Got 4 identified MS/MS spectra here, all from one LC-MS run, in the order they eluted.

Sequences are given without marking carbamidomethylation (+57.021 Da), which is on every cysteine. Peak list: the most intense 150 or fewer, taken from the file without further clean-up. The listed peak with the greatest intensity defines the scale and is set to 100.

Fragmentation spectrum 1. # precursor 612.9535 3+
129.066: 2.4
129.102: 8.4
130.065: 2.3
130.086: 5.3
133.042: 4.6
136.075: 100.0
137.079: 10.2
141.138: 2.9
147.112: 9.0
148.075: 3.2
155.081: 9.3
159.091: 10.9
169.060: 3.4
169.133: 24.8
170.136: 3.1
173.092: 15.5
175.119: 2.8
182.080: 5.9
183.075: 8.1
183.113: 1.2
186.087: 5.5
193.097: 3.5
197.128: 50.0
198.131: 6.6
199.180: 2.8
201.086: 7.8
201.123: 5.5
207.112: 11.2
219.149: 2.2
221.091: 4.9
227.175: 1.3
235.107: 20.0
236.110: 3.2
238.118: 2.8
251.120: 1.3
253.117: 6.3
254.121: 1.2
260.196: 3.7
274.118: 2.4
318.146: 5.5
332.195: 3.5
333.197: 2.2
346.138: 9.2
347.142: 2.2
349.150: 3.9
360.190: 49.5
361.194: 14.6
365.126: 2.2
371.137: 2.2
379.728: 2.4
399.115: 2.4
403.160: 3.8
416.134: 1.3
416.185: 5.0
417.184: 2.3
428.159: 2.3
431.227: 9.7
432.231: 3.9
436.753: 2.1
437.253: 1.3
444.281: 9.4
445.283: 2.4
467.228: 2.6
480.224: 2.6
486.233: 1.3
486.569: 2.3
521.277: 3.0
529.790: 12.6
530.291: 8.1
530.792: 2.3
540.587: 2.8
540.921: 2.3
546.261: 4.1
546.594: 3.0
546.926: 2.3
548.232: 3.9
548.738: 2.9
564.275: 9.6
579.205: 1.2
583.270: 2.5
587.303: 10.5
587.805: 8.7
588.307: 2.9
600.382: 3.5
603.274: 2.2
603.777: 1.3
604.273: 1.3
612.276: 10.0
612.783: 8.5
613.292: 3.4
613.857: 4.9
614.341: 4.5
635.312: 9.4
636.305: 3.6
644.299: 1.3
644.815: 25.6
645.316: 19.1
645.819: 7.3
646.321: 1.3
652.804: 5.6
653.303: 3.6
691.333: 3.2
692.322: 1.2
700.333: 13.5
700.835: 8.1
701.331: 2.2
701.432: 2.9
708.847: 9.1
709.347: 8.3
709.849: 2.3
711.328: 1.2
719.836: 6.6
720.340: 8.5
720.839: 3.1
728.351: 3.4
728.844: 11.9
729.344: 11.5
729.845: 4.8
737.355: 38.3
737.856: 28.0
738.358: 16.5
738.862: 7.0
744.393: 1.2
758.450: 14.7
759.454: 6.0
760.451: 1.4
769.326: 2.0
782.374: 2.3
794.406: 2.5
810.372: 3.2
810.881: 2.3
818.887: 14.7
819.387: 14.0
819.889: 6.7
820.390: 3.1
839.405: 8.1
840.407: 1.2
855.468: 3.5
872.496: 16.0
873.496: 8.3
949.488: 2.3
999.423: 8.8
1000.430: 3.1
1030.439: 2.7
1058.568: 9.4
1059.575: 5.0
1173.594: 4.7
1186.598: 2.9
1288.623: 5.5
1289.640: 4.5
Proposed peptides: {"EAYGQDDWNGTRPSLK": "confident"}
Modified residues: none
Share of listed intensity explained: 63%
Precursor neutral mass: 1835.839 Da
Assignments: 147.112: y1, 260.196: y2, 444.281: y4, 600.382: y5, 701.432: y6, 758.450: y7, 379.728: y7^2+, 872.496: y8, 436.753: y8^2+, 1058.568: y9, 529.790: y9^2+, 1173.594: y10, 587.303: y10^2+, 1288.623: y11, 644.815: y11^2+, 708.847: y12^2+, 737.355: y13^2+, 818.887: y14^2+, 546.261: y14^3+, 201.086: b2, 129.102: y1-H2O, 130.086: y1-NH3, 855.468: y8-NH3, 521.277: y9-NH3^2+, 636.305: y11-NH3^2+, 700.333: y12-NH3^2+, 728.351: y13-H2O^2+, 728.844: y13-NH3^2+, 810.372: y14-NH3^2+, 183.075: b2-H2O, 346.138: b3-H2O, 403.160: b4-H2O, 173.092: a2, 183.113: internal SL-H2O, 186.087: internal GQ, 193.097: internal YG-CO, 201.123: internal SL, 207.112: internal AY-CO, 221.091: internal YG, 235.107: internal AY, 349.150: internal YGQ, 136.075: imm Y, 159.091: imm W, 137.079: imm Y 13C, 236.110: internal AY 13C, 347.142: b3-H2O 13C, 437.253: y8^2+ 13C, 445.283: y4 13C, 530.291: y9^2+ 13C, 530.792: y9^2+ 13C2, 546.594: y14^3+ 13C, 546.926: y14^3+ 13C2, 587.805: y10^2+ 13C, 588.307: y10^2+ 13C2, 645.316: y11^2+ 13C, 645.819: y11^2+ 13C2, 646.321: y11^2+ 13C3, 700.835: y12-NH3^2+ 13C, 701.331: y12-NH3^2+ 13C2, 709.347: y12^2+ 13C, 709.849: y12^2+ 13C2, 729.344: y13-NH3^2+ 13C, 729.845: y13-NH3^2+ 13C2, 737.856: y13^2+ 13C, 738.358: y13^2+ 13C2, 738.862: y13^2+ 13C3, 759.454: y7 13C, 760.451: y7 13C2, 810.881: y14-NH3^2+ 13C, 819.387: y14^2+ 13C, 819.889: y14^2+ 13C2, 820.390: y14^2+ 13C3, 873.496: y8 13C, 1059.575: y9 13C

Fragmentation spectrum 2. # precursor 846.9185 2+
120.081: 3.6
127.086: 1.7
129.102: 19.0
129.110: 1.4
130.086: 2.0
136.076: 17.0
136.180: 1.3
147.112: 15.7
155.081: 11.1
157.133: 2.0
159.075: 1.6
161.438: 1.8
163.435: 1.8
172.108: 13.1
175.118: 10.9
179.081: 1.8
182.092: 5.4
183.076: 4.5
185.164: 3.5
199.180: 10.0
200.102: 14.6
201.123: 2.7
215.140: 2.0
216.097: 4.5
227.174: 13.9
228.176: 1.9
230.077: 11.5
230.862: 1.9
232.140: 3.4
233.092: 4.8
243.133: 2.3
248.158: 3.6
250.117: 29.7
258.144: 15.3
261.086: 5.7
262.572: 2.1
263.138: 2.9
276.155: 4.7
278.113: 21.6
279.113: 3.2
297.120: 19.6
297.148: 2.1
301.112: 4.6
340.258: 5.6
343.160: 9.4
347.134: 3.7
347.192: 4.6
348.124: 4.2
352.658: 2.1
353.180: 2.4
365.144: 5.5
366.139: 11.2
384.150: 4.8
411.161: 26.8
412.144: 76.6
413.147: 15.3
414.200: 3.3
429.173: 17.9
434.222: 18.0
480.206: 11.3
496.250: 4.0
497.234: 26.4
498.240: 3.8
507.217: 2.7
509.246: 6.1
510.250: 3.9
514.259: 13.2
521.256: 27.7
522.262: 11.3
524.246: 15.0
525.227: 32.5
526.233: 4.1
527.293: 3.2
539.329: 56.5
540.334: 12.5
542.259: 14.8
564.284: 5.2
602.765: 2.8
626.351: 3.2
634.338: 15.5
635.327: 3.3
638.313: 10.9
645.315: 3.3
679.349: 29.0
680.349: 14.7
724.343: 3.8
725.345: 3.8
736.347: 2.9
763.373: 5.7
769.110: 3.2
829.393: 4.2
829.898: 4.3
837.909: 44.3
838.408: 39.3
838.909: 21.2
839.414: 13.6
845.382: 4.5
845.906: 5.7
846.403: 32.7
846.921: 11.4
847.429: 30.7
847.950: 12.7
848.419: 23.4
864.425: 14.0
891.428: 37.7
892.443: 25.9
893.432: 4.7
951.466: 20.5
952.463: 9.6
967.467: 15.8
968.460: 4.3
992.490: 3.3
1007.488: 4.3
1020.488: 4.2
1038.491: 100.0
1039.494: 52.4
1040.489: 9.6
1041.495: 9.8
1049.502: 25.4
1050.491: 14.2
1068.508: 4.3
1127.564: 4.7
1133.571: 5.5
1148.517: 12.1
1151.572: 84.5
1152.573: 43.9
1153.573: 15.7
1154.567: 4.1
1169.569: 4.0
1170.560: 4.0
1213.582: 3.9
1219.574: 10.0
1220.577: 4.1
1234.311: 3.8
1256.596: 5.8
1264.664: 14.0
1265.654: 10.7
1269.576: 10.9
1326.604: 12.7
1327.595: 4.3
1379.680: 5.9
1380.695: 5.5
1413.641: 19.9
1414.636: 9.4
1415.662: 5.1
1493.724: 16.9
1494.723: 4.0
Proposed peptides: {"QANDIISSTEISSAEK": "confident"}
Modified residues: none
Share of listed intensity explained: 58%
Precursor neutral mass: 1691.822 Da
Assignments: 147.112: y1, 276.155: y2, 347.192: y3, 434.222: y4, 521.256: y5, 634.338: y6, 763.373: y7, 864.425: y8, 951.466: y9, 1038.491: y10, 1151.572: y11, 1264.664: y12, 1379.680: y13, 1493.724: y14, 200.102: b2, 429.173: b4, 542.259: b5, 829.393: b8, 129.102: y1-H2O, 130.086: y1-NH3, 258.144: y2-H2O, 1020.488: y10-H2O, 1133.571: y11-H2O, 182.092: b2-H2O, 183.076: b2-NH3, 297.120: b3-NH3, 411.161: b4-H2O, 412.144: b4-NH3, 524.246: b5-H2O, 525.227: b5-NH3, 638.313: b6-NH3, 1041.495: b10-H2O, 172.108: a2, 514.259: a5, 837.909: precursor-H2O^2+, 846.921: precursor^2+, 159.075: internal SA, 199.180: internal II-CO, 201.123: internal IS, 215.140: internal EI-CO, 227.174: internal II, 230.077: internal ND, 243.133: internal EI, 301.112: internal AND, 343.160: internal NDI, 414.200: internal ANDI, 228.176: internal II 13C, 413.147: b4-NH3 13C, 522.262: y5 13C, 526.233: b5-NH3 13C, 838.408: precursor-H2O^2+ 13C, 838.909: precursor-H2O^2+ 13C2, 839.414: precursor-H2O^2+ 13C3, 952.463: y9 13C, 1039.494: y10 13C, 1040.489: y10 13C2, 1152.573: y11 13C, 1153.573: y11 13C2, 1154.567: y11 13C3, 1380.695: y13 13C, 1494.723: y14 13C
Looks chimeric with: NYSGGYGTPDGLGGYGR (2+), giving 175.118: y1, 232.140: y2, 278.113: b2, 365.144: b3, 509.246: y5, 679.349: y7, 891.428: y9, 1049.502: y11, 1269.576: y13, 1326.604: y14, 1413.641: y15

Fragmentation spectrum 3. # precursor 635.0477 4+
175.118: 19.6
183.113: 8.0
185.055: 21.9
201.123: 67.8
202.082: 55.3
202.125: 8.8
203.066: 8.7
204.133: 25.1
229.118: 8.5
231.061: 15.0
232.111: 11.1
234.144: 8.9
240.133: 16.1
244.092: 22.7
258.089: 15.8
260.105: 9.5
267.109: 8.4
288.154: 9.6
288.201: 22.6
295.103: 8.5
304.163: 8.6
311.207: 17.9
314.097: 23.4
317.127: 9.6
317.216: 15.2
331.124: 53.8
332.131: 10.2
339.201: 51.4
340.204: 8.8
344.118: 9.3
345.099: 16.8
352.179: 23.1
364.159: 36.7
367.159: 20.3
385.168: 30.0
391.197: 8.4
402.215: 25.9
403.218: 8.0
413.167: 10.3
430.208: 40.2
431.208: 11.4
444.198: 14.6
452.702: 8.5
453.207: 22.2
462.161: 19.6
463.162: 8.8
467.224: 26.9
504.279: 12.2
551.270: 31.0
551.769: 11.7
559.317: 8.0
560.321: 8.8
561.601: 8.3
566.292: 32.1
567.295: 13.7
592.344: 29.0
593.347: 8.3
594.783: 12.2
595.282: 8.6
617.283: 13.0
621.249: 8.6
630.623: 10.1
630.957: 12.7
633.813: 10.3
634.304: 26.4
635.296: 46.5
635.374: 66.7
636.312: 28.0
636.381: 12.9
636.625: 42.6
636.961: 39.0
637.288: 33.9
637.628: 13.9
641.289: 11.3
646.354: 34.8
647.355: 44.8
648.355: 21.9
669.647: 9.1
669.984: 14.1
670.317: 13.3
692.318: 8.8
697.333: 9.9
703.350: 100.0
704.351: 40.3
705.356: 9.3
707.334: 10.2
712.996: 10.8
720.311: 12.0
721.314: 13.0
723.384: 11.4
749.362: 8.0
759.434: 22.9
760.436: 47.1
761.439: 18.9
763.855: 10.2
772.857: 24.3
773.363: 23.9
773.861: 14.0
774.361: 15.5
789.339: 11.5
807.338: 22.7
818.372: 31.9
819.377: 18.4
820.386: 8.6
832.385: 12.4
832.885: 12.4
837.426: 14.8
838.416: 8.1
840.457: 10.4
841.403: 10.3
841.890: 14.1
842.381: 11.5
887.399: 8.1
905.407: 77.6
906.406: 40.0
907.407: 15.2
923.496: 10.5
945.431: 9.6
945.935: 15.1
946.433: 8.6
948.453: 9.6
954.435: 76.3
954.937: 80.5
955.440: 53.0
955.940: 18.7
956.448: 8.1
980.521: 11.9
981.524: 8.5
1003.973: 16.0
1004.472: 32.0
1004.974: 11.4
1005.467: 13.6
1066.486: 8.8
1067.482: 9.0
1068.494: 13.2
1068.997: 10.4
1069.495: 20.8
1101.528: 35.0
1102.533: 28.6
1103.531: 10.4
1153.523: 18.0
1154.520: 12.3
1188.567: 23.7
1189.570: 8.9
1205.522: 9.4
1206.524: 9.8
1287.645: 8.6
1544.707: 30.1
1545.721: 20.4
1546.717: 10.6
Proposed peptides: {"SISNEVPEHPCVSPVSN[Deamidated]HVYER": "confident"}
Modified residues: deamidation on N17
Share of listed intensity explained: 55%
Precursor neutral mass: 2536.162 Da
Assignments: 175.118: y1, 304.163: y2, 467.224: y3, 566.292: y4, 703.350: y5, 352.179: y5^2+, 818.372: y6, 905.407: y7, 453.207: y7^2+, 1004.472: y8, 1101.528: y9, 551.270: y9^2+, 1188.567: y10, 594.783: y10^2+, 1544.707: y13, 772.857: y13^2+, 954.435: y16^2+, 1003.973: y17^2+, 669.647: y17^3+, 1068.494: y18^2+, 201.123: b2, 288.154: b3, 887.399: y7-H2O, 444.198: y7-H2O^2+, 763.855: y13-H2O^2+, 832.385: y14-H2O^2+, 945.431: y16-H2O^2+, 945.935: y16-NH3^2+, 183.113: b2-H2O, 385.168: b4-NH3, 185.055: internal SN[Deamidated]-H2O, 202.082: internal SN, 203.066: internal SN[Deamidated], 229.118: internal EV, 232.111: internal CV-CO, 244.092: internal NE, 258.089: internal PC, 260.105: internal CV, 267.109: internal EH, 331.124: internal SNE, 364.159: internal PEH, 720.311: internal PEHPCV, 202.125: b2 13C, 551.769: y9^2+ 13C, 567.295: y4 13C, 595.282: y10^2+ 13C, 669.984: y17^3+ 13C, 670.317: y17^3+ 13C2, 704.351: y5 13C, 705.356: y5 13C2, 773.363: y13^2+ 13C, 773.861: y13^2+ 13C2, 774.361: y13^2+ 13C3, 819.377: y6 13C, 820.386: y6 13C2, 832.885: y14-H2O^2+ 13C, 906.406: y7 13C, 907.407: y7 13C2, 946.433: y16-NH3^2+ 13C, 954.937: y16^2+ 13C, 955.440: y16^2+ 13C2, 955.940: y16^2+ 13C3, 1005.467: y8 13C, 1068.997: y18^2+ 13C, 1069.495: y18^2+ 13C2, 1102.533: y9 13C, 1103.531: y9 13C2, 1189.570: y10 13C, 1545.721: y13 13C, 1546.717: y13 13C2

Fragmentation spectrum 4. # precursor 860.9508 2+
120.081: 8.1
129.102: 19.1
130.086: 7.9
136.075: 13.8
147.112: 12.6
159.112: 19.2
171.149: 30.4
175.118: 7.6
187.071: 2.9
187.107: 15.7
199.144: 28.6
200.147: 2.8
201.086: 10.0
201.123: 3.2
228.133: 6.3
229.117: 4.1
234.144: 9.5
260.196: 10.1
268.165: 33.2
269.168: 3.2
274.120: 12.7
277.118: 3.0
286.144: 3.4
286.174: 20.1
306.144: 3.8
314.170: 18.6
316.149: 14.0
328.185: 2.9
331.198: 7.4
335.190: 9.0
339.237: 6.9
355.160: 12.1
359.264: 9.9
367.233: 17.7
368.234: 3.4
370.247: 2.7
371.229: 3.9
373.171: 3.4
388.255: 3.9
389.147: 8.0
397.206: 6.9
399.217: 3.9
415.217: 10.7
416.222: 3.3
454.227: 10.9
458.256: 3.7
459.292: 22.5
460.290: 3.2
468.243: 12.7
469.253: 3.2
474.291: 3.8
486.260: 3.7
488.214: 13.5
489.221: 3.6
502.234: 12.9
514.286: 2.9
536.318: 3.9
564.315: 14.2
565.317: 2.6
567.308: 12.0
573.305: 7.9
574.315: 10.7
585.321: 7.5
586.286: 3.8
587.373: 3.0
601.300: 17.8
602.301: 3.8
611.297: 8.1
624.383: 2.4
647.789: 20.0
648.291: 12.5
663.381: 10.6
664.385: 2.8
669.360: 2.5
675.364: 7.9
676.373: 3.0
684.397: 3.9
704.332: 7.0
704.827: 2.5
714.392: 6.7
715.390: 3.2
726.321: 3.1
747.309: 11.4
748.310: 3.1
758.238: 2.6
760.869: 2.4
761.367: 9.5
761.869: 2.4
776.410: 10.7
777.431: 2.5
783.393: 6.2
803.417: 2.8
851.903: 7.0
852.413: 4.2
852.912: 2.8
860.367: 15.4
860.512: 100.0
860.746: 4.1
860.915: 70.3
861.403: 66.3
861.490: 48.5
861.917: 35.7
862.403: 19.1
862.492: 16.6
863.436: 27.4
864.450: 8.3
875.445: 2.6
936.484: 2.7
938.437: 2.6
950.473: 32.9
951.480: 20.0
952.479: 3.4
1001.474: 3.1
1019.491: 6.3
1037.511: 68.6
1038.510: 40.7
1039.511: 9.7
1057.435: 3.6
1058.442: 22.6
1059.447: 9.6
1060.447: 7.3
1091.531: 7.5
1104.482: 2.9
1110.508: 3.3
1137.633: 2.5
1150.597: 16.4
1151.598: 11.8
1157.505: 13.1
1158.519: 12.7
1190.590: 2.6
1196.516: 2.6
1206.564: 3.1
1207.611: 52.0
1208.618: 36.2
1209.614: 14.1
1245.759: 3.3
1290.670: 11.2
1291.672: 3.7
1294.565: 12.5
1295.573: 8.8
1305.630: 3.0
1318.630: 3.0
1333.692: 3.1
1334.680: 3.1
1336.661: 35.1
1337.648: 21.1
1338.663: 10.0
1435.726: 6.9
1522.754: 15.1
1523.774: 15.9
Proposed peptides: {"VVSVEGLSSSTTDAQLK": "confident"}
Modified residues: none
Share of listed intensity explained: 42%
Precursor neutral mass: 1719.887 Da
Assignments: 147.112: y1, 260.196: y2, 388.255: y3, 459.292: y4, 574.315: y5, 675.364: y6, 776.410: y7, 863.436: y8, 950.473: y9, 1037.511: y10, 1150.597: y11, 1207.611: y12, 1336.661: y13, 1435.726: y14, 1522.754: y15, 199.144: b2, 286.174: b3, 514.286: b5, 684.397: b7, 129.102: y1-H2O, 130.086: y1-NH3, 370.247: y3-H2O, 371.229: y3-NH3, 1019.491: y10-H2O, 1190.590: y12-NH3, 1318.630: y13-H2O, 268.165: b3-H2O, 367.233: b4-H2O, 171.149: a2, 159.112: internal VS-CO, 187.071: internal EG, 187.107: internal VS, 201.123: internal LS, 229.117: internal VE, 316.149: internal SVE, 373.171: internal SVEG, 415.217: internal VSVE, 200.147: b2 13C, 269.168: b3-H2O 13C, 368.234: b4-H2O 13C, 416.222: internal VSVE 13C, 676.373: y6 13C, 951.480: y9 13C, 952.479: y9 13C2, 1038.510: y10 13C, 1039.511: y10 13C2, 1151.598: y11 13C, 1208.618: y12 13C, 1209.614: y12 13C2

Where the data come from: The material is from Homo sapiens. Experimental condition: strain: K562; treatment: none (nuclear proteome); extract: nuclear extract, FASP digest; method: label-free, SAX fractionation; fraction: SAX pH 8. Ion dissociation was performed by HCD.